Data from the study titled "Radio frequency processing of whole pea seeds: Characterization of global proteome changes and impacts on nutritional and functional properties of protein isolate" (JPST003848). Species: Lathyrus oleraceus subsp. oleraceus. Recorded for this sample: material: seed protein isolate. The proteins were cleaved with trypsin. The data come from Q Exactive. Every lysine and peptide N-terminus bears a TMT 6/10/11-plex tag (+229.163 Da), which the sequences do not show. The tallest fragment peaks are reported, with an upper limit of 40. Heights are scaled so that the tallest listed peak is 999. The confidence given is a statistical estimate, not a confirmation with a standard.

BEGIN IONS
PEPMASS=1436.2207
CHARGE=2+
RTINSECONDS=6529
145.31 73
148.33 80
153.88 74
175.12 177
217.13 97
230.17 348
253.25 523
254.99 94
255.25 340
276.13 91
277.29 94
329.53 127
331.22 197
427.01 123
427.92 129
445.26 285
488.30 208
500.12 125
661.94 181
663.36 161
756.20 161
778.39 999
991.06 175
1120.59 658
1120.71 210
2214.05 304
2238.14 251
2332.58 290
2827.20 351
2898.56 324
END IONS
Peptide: TNAFDPFSLDLWDPFQNFQLAR [probable, 90%]
Calculated mass: 2870.4231 Da
Error: +1.3 ppm
Share of listed intensity explained: 42%
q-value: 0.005
Measured neutral mass: 2870.427 Da
Annotated peaks:
y1: 175.12
cleaved tag: 230.17
b1: 331.22
b2: 445.26
a3: 488.30
b4: 663.36
b5: 778.39
y9: 1120.59